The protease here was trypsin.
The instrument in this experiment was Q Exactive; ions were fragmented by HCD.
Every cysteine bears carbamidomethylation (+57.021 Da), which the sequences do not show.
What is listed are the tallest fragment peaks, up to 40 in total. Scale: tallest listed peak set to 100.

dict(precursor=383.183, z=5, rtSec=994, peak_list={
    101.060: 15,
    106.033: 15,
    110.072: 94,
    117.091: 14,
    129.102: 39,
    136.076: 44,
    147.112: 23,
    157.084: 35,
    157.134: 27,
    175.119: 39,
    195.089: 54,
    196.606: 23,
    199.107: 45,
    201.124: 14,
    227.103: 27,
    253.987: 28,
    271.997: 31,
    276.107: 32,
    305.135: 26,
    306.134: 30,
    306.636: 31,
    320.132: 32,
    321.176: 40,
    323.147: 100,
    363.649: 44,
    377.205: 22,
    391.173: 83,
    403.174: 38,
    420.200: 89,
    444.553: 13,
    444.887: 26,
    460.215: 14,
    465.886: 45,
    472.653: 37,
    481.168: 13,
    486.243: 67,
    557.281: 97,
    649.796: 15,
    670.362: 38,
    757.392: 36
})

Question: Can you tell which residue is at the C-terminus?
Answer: Arginine [R].

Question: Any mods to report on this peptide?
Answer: Yes, specifically oxidation on M8.

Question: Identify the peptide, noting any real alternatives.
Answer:
1. GHQPPPEM[Oxidation]AGHSLASSHR - 98%

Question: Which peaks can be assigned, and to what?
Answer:
mz,ion
110.072,immonium H
175.119,y(1)
195.089,b(2)
199.107,int PE-CO
201.124,int SL
227.103,int PE
305.135,b(3)-H2O
323.147,b(3)
403.174,b(4)-NH3
420.200,b(4)
465.886,y(13)^3
486.243,y(4)
557.281,y(5)
649.796,y(12)^2
670.362,y(6)
757.392,y(7)

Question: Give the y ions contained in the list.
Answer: y1, y4, y5, y6, y7, y12 and y13.

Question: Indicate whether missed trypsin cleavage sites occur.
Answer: No missed sites.